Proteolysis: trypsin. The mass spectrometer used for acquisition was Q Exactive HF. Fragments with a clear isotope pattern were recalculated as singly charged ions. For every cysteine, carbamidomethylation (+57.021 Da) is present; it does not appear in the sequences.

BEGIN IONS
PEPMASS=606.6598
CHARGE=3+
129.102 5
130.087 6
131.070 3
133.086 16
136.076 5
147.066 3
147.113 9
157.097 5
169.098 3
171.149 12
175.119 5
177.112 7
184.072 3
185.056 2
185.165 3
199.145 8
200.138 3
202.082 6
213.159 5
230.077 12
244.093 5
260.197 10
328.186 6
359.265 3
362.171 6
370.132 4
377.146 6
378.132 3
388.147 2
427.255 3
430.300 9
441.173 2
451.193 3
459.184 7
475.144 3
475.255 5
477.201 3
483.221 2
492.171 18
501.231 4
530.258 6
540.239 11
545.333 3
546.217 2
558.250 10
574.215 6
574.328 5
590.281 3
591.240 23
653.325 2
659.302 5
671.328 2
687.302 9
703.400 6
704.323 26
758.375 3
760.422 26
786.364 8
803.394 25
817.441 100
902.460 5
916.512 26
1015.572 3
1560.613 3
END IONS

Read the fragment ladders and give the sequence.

The precursor sits at m/z 606.6598 with charge 3+, so the neutral mass is 1816.958 Da.

y series | from C-terminus | start H2O + H+ (19.018):
y1 147.113: +128.095 = K
y2 260.197: +113.084 = L/I
y3 359.265: +99.068 = V
y4 430.300: +71.035 = A
y5 545.333: +115.033 = D
y7 703.400: +158.067 = perhaps A + S, or G + T (order unknown)
y8 760.422: +57.022 = G
y9 817.441: +57.019 = G
y10 916.512: +99.071 = V
y11 1015.572: +99.060 = V
End of the y ladder to MH+: 802.39 = an unresolved gap

We read the b series from the N-terminus, starting from a proton (1.007):
b2 230.077: +229.070 = perhaps D + N (order unknown)
b3 377.146: +147.069 = F
b4 492.171: +115.025 = D
b5 591.240: +99.069 = V
b6 704.323: +113.083 = L/I
b7 803.394: +99.071 = V
b8 902.460: +99.066 = V

These steps get as far as [gap 229.070]FDVLVVVGG[gap 158.067]DAVLK, leaving the gaps open. Any L could be I.

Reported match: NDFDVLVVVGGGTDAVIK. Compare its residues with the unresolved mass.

- ND: calculated 229.070, observed 229.070
- GT: calculated 158.069, observed 158.067
The peptide's calculated mass is 1816.957 Da.

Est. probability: 99%
Fragment ions: y(1) (147.11) | y(2) (260.20) | y(3) (359.27) | y(4) (430.30) | y(5) (545.33) | y(7) (703.40) | y(8) (760.42) | y(9) (817.44) | y(10) (916.51) | y(11) (1015.57) | b(2) (230.08) | b(3) (377.15) | b(4) (492.17) | b(5) (591.24) | b(6) (704.32) | b(7) (803.39) | b(8) (902.46) | y(1)-H2O (129.10) | y(1)-NH3 (130.09) | b(4)-NH3 (475.14) | b(5)-NH3 (574.22) | b(6)-NH3 (687.30) | b(7)-NH3 (786.36) | a(2) (202.08) | int VG (157.10) | int VV-CO (171.15) | int VL-CO (185.17) | int VV (199.15) | int VL (213.16) | int DVL (328.19) | int FDV (362.17) | int DFD (378.13) | int DVLV (427.26) | int FDVL (475.26) | int DFDV (477.20)